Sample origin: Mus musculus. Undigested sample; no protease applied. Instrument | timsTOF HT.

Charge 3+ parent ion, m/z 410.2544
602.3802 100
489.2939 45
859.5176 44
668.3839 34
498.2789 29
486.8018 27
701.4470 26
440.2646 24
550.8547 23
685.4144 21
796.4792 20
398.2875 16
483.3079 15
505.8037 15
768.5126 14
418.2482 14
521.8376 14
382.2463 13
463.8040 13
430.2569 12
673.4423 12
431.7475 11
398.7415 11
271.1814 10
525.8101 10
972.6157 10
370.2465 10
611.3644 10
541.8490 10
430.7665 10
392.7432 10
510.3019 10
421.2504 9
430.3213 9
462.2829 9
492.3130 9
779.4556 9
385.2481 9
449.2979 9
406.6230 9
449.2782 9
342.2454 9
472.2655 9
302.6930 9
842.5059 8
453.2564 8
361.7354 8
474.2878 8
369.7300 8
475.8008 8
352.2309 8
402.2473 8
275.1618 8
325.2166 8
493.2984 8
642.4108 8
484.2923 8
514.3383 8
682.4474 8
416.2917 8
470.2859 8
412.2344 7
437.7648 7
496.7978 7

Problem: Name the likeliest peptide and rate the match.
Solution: GAKLGTVIRKW - 99%

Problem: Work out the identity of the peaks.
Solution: {"352.2309": "b4-H2O", "361.7354": "b8-H2O++", "370.2465": "b4", "392.7432": "y6-H2O++", "398.2875": "internal IRK", "430.2569": "y7++", "472.2655": "y3-NH3", "486.8018": "y8++", "489.2939": "y3", "510.3019": "b6-H2O", "541.8490": "y9-H2O++", "550.8547": "y9++", "602.3802": "y4", "701.4470": "y5", "859.5176": "y7"}